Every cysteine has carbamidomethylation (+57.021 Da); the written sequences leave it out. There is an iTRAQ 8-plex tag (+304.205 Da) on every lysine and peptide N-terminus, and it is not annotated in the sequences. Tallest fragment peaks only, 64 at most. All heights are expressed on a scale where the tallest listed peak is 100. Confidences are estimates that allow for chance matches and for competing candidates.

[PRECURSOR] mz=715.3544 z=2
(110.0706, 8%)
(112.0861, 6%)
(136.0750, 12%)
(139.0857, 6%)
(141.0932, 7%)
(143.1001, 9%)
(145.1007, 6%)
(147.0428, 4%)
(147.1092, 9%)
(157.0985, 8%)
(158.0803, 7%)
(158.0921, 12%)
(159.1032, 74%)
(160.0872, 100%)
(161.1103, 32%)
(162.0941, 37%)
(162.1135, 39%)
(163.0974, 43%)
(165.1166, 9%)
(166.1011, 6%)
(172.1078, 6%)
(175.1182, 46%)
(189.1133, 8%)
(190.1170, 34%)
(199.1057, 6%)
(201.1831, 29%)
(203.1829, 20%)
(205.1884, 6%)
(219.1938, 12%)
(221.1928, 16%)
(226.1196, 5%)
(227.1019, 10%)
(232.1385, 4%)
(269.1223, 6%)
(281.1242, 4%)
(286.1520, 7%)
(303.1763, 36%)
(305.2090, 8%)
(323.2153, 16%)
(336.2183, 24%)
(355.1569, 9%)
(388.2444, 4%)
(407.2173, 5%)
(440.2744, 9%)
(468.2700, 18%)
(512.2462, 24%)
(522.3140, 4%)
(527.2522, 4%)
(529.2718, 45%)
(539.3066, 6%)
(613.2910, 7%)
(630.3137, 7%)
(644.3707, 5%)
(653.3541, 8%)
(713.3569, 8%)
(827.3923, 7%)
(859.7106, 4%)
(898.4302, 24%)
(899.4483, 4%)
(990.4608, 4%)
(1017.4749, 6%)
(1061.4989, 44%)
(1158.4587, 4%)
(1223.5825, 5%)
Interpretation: YANM[+15.9949]TPEQR - high
Mods: oxidation on M4 | Calculated monoisotopic mass: 1428.6974 Da | Error: -2.2 ppm | Share of listed intensity explained: 30% | Neutral mass: 1428.694 Da
Peak identities:
(110.0706, 8%) <unknown>
(112.0861, 6%) <Imm-R-NH3>
(136.0750, 12%) <Imm-Y>
(139.0857, 6%) <unknown>
(141.0932, 7%) <unknown>
(143.1001, 9%) <unknown>
(145.1007, 6%) <unknown>
(147.0428, 4%) <unknown>
(147.1092, 9%) <unknown>
(157.0985, 8%) <unknown>
(158.0803, 7%) <unknown>
(158.0921, 12%) <y1-NH3>
(159.1032, 74%) <unknown>
(160.0872, 100%) <unknown>
(161.1103, 32%) <unknown>
(162.0941, 37%) <unknown>
(162.1135, 39%) <unknown>
(163.0974, 43%) <unknown>
(165.1166, 9%) <unknown>
(166.1011, 6%) <unknown>
(172.1078, 6%) <unknown>
(175.1182, 46%) <y1>
(189.1133, 8%) <unknown>
(190.1170, 34%) <unknown>
(199.1057, 6%) <unknown>
(201.1831, 29%) <unknown>
(203.1829, 20%) <unknown>
(205.1884, 6%) <unknown>
(219.1938, 12%) <unknown>
(221.1928, 16%) <unknown>
(226.1196, 5%) <unknown>
(227.1019, 10%) <unknown>
(232.1385, 4%) <unknown>
(269.1223, 6%) <unknown>
(281.1242, 4%) <unknown>
(286.1520, 7%) <y2-NH3>
(303.1763, 36%) <y2>
(305.2090, 8%) <whole tag>
(323.2153, 16%) <unknown>
(336.2183, 24%) <unknown>
(355.1569, 9%) <internal-PEQ>
(388.2444, 4%) <unknown>
(407.2173, 5%) <unknown>
(440.2744, 9%) <a1>
(468.2700, 18%) <b1>
(512.2462, 24%) <y4-NH3>
(522.3140, 4%) <unknown>
(527.2522, 4%) <unknown>
(529.2718, 45%) <y4>
(539.3066, 6%) <b2>
(613.2910, 7%) <y5-NH3>
(630.3137, 7%) <y5>
(644.3707, 5%) <unknown>
(653.3541, 8%) <b3>
(713.3569, 8%) <y6-CH4SO>
(827.3923, 7%) <y7-CH4SO>
(859.7106, 4%) <unknown>
(898.4302, 24%) <y8-CH4SO>
(899.4483, 4%) <y8-CH4SO isotope>
(990.4608, 4%) <unknown>
(1017.4749, 6%) <unknown>
(1061.4989, 44%) <unknown>
(1158.4587, 4%) <unknown>
(1223.5825, 5%) <unknown>

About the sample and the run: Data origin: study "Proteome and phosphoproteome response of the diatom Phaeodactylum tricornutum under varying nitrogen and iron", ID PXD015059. Sample species: Phaeodactylum tricornutum. Conditions of this sample: material: cells; fraction: fraction 2. Instrument of acquisition: LTQ Orbitrap Velos.